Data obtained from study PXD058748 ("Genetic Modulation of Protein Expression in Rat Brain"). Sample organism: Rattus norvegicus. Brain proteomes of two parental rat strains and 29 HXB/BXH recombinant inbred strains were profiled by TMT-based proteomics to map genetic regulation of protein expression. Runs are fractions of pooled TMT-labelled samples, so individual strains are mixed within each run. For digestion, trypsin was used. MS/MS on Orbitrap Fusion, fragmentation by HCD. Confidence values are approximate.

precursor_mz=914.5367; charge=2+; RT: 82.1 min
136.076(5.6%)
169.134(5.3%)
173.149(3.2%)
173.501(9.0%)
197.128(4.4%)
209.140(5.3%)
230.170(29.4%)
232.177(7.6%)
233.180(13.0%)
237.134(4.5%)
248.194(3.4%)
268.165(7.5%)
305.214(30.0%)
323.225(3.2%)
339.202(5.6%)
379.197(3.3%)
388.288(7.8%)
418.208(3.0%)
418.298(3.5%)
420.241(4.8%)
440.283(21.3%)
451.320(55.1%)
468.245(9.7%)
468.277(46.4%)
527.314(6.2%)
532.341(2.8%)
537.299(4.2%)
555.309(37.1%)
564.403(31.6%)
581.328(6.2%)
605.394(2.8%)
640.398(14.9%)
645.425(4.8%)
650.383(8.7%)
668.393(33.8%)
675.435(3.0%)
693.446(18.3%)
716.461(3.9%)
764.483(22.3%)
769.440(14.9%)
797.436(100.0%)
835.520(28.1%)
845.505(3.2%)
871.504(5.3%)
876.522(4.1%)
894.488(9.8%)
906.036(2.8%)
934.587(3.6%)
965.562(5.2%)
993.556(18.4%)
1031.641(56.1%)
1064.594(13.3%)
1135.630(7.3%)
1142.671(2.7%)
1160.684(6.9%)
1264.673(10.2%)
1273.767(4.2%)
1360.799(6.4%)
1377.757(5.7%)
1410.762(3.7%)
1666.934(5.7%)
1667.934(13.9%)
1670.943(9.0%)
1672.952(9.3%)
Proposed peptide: (+304.21)-YSLEPVAAELK(+304.21) (0.99)
PTMs: a TMTpro tag on the N-terminus and a TMTpro tag on K11; Molecular formula: C72[13C]14H140N14[15N]4O24; Calculated mass: 1827.0639 Da; Intensity explained: 80%; Bonds covered: 10 of 10; Protein: Phosphoglycerate kinase 1 (Pgk1, P16617); Measured neutral mass: 1827.059 Da
Fragment ions:
  451.320 y1
  564.403 y2
  693.446 y3
  764.483 y4
  835.520 y5
  934.587 y6
  1031.641 y7
  1160.684 y8
  1273.767 y9
  1360.799 y10
  468.277 b1
  555.309 b2
  668.393 b3
  797.436 b4
  894.488 b5
  993.556 b6
  1064.594 b7
  1135.630 b8
  1264.673 b9
  1377.757 b10
  675.435 y3-H2O
  1142.671 y8-H2O
  537.299 b2-H2O
  650.383 b3-H2O
  440.283 a1
  527.314 a2
  640.398 a3
  769.440 a4
  965.562 a6
  169.134 int PV-CO
  197.128 int PV
  268.165 int PVA
  339.202 int PVAA
  468.245 int PVAAE
  581.328 int PVAAEL
  136.076 immonium Y
  305.214 whole tag